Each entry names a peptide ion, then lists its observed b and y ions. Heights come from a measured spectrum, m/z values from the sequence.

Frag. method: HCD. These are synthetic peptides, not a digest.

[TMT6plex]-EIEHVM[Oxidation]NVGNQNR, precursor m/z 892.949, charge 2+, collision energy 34
175.119   33 (y(1))
289.162   8 (y(2))
359.213   86 (b(1))
401.202   5 (y(7)++)
417.220   9 (y(3))
472.297   50 (b(2))
531.263   8 (y(4))
549.776   5 (b(7)++)
588.285   38 (y(5))
599.310   5 (b(8)++)
601.339   100 (b(3))
657.304   3 (y(11)++)
687.353   14 (y(6))
713.846   8 (y(12)++)
738.398   70 (b(4))
801.396   26 (y(7))
837.467   58 (b(5))
948.432   15 (y(8))
984.502   9 (b(6))
1047.500   12 (y(9))
1098.545   6 (b(7))
1184.559   18 (y(10))
1197.614   6 (b(8))
1313.602   11 (y(11))
1426.686   5 (y(12))

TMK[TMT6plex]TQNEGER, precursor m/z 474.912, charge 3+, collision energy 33
175.119   18 (y(1))
233.095   17 (b(2))
295.680   18 (b(3)++)
304.162   3 (y(2))
346.204   3 (b(4)++)
361.183   26 (y(3))
417.191   4 (y(7)++)
490.226   20 (y(4))
590.353   28 (b(3))
595.820   100 (y(8)++)
604.269   86 (y(5))
661.340   12 (y(9)++)
691.401   4 (b(4))
732.327   18 (y(6))
833.375   16 (y(7))

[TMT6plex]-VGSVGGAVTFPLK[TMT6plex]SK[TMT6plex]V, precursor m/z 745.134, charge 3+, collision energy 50
329.239   63 (b(1))
386.260   57 (b(2))
473.292   98 (b(3))
475.344   14 (y(2))
562.376   28 (y(3))
565.389   6 (y(6)++)
572.361   30 (b(4))
629.382   33 (b(5))
638.923   2 (y(7)++)
686.403   100 (b(6))
757.441   77 (b(7))
856.509   20 (b(8))
919.634   7 (y(4))
957.557   9 (b(9))
1032.718   2 (y(5))
1104.625   3 (b(10))
1129.771   8 (y(6))
1377.887   1 (y(8))

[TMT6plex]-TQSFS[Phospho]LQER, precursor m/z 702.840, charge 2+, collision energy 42
175.119   100 (y(1))
304.162   16 (y(2))
331.218   37 (b(1))
459.276   36 (b(2))
545.304   16 (y(4))
546.308   43 (b(3))
693.377   13 (b(4))

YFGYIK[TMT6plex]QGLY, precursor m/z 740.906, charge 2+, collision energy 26
182.081   12 (y(1))
295.165   5 (y(2))
311.139   27 (b(2))
352.187   4 (y(3))
368.160   37 (b(3))
480.245   11 (y(4))
531.224   18 (b(4))
557.329   3 (y(7)++)
565.316   9 (b(7)++)
585.840   9 (y(8)++)
593.827   26 (b(8)++)
644.308   6 (b(5))
650.369   28 (b(9)++)
659.374   10 (y(9)++)
837.503   100 (y(5))
950.587   70 (y(6))
1001.566   42 (b(6))
1113.651   15 (y(7))
1129.624   15 (b(7))
1170.672   97 (y(8))
1186.646   11 (b(8))
1317.740   5 (y(9))

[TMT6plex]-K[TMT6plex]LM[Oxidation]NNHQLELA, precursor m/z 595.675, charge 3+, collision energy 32
203.139   30 (y(2))
294.218   7 (b(1)++)
350.760   3 (b(2)++)
445.266   3 (y(4))
481.299   7 (b(4)++)
538.320   37 (b(5)++)
606.850   100 (b(6)++)
670.879   30 (b(7)++)
727.421   7 (b(8)++)
791.942   13 (b(9)++)

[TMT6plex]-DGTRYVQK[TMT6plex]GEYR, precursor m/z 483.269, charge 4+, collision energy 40
175.119   42 (y(1))
330.187   25 (b(4)++)
338.182   100 (y(2))
345.197   29 (b(1))
402.219   13 (b(2))
411.719   3 (b(5)++)
441.256   17 (y(5)++)
461.253   5 (b(6)++)
469.610   6 (b(8)+++)
488.617   10 (b(9)+++)
503.266   18 (b(3))
505.285   35 (y(6)++)
524.246   16 (y(4))
525.282   6 (b(7)++)
529.293   39 (y(11)+++)
531.631   56 (b(10)+++)
554.819   29 (y(7)++)
585.986   22 (b(11)+++)
636.351   27 (y(8)++)

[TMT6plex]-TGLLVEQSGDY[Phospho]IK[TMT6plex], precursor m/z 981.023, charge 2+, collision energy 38
331.218   28 (b(1))
376.276   97 (y(1))
388.239   37 (b(2))
489.360   19 (y(2))
501.323   98 (b(3))
614.407   100 (b(4))
713.476   56 (b(5))
732.389   36 (y(3))
842.518   39 (b(6))
847.416   7 (y(4))
904.438   20 (y(5))
970.577   20 (b(7))
991.470   25 (y(6))
1057.609   7 (b(8))
1229.657   21 (b(10))
1248.571   8 (y(8))
1347.640   11 (y(9))
1460.724   5 (y(10))
1472.687   3 (b(11))
1585.771   4 (b(12))
1630.829   3 (y(12))

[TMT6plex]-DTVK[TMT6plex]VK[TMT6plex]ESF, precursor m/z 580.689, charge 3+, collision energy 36
166.086   10 (y(1))
253.118   10 (y(2))
345.197   60 (b(1))
446.245   30 (b(2))
451.789   30 (b(4)++)
501.323   20 (b(5)++)
545.313   30 (b(3))
598.376   25 (y(6)++)
647.910   15 (y(7)++)
698.434   100 (y(8)++)
739.419   45 (y(4))
744.474   15 (b(7)++)
838.487   40 (y(5))
902.571   5 (b(4))
1001.640   20 (b(5))

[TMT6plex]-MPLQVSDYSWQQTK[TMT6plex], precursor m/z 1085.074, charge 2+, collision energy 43
361.211   100 (b(1))
376.276   39 (y(1))
458.263   13 (b(2))
477.323   33 (y(2))
571.348   23 (b(3))
605.382   18 (y(3))
699.406   34 (b(4))
733.441   14 (y(4))
798.474   8 (b(5))
919.520   9 (y(5))
1000.534   15 (b(7))
1006.552   8 (y(6))
1169.615   7 (y(7))
1250.629   4 (b(9))
1371.674   4 (y(9))

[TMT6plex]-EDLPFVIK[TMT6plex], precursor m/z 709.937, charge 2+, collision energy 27
359.213   15 (b(1))
376.276   36 (y(1))
474.240   100 (b(2))
489.360   22 (y(2))
587.324   68 (b(3))
588.428   7 (y(3))
684.377   4 (b(4))
735.497   6 (y(4))
831.445   6 (b(5))
832.549   58 (y(5))
930.513   12 (b(6))
945.633   35 (y(6))
1043.597   12 (b(7))
1060.660   6 (y(7))

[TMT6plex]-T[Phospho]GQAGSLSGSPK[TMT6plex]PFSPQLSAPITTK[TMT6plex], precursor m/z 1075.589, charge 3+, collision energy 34
376.276   65 (y(1))
411.184   34 (b(1))
468.206   6 (b(2))
477.323   24 (y(2))
578.371   36 (y(3))
596.264   17 (b(3))
642.890   7 (y(10)++)
667.301   11 (b(4))
686.406   7 (y(11)++)
691.455   5 (y(4))
724.323   4 (b(5))
788.508   100 (y(5))
805.421   28 (b(12)++)
808.466   4 (y(13)++)
859.545   23 (y(6))
927.482   7 (b(14)++)
946.577   33 (y(7))
970.998   5 (b(15)++)
1019.524   9 (b(16)++)
1035.622   32 (y(15)++)
1059.661   16 (y(8))
1079.138   6 (y(16)++)
1107.649   7 (y(17)++)
1151.165   8 (y(18)++)
1219.130   4 (b(20)++)
1279.733   5 (y(21)++)
1284.772   33 (y(10))
1315.252   4 (y(22)++)
1371.804   11 (y(11))
1407.792   7 (y(24)++)
1615.926   23 (y(13))

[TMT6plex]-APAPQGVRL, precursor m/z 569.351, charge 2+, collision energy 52
288.203   8 (y(2))
301.207   65 (b(1))
387.271   2 (y(3))
398.260   22 (b(2))
444.293   7 (y(4))
469.297   100 (b(3))
572.352   4 (y(5))
669.404   9 (y(6))
694.409   5 (b(5))
740.441   3 (y(7))
751.430   6 (b(6))
837.494   8 (y(8))

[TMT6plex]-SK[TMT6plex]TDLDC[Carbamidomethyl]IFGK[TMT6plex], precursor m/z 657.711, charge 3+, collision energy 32
290.686   1 (y(3)++)
317.202   1 (b(1))
337.734   3 (b(2)++)
376.276   8 (y(1))
388.258   3 (b(3)++)
433.297   35 (y(2))
445.771   90 (b(4)++)
502.313   11 (b(5)++)
559.827   100 (b(6)++)
580.366   67 (y(3))
639.842   68 (b(7)++)
693.450   14 (y(4))
696.384   46 (b(8)++)
769.918   18 (b(9)++)
798.429   4 (b(10)++)
827.966   2 (y(10)++)
853.480   35 (y(5))
890.535   3 (b(4))
968.507   7 (y(6))
1003.619   1 (b(5))
1081.591   22 (y(7))
1118.646   5 (b(6))
1196.618   1 (y(8))
1278.676   2 (b(7))
1297.666   2 (y(9))
1391.760   2 (b(8))